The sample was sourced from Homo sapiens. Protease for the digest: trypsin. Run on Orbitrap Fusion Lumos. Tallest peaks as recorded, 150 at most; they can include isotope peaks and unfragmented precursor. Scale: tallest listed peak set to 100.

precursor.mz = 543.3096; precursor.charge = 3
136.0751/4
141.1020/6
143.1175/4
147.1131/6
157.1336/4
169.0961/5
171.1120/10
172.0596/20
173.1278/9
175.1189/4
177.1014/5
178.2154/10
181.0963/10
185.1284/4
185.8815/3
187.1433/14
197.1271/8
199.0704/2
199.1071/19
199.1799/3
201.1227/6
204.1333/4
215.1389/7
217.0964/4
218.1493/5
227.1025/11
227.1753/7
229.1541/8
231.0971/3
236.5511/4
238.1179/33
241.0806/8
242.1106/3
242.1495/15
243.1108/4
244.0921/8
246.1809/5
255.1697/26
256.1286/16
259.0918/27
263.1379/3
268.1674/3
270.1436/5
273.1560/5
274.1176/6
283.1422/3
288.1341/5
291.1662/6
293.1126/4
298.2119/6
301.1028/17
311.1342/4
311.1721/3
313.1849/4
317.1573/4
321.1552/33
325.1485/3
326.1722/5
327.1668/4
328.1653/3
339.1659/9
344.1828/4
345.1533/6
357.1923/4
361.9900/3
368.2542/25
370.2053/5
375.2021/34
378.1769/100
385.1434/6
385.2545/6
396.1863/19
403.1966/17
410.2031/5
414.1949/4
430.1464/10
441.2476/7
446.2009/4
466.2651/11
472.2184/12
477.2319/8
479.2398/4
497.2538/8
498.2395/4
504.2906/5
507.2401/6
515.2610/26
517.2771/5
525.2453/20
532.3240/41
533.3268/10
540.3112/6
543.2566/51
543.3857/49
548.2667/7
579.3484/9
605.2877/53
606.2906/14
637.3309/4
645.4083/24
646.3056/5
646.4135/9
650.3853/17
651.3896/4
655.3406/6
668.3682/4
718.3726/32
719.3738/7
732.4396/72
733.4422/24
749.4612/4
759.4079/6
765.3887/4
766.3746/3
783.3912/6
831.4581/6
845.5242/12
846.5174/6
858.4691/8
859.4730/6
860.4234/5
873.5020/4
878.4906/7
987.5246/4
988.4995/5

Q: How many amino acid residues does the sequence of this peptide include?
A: It has 15 residues.

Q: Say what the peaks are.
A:
229.1541	y2
242.1495	b3
370.2053	b4
385.2545	y3
441.2476	b5
532.3240	y4
533.3268	y4 13C
540.3112	b6
637.3309	b7-H2O
645.4083	y5
646.4135	y5 13C
655.3406	b7
732.4396	y6
733.4422	y6 13C
765.3887	b8-H2O
766.3746	b8-NH3
783.3912	b8
845.5242	y7

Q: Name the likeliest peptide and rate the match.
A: GALQAVDQLSLFRPL
Conf.: almost certain

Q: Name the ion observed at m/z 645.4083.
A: The identity of the m/z 645.4083 peak is y5: the last 5 residues (LFRPL), charge 1+.

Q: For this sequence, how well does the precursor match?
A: A theoretical m/z of 543.3104 puts the error at -1.5 ppm.

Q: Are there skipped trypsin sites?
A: Zero.

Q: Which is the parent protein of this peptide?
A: 2-hydroxyacyl-CoA lyase 2 (ILVBL, A1L0T0), residues 158 to 172.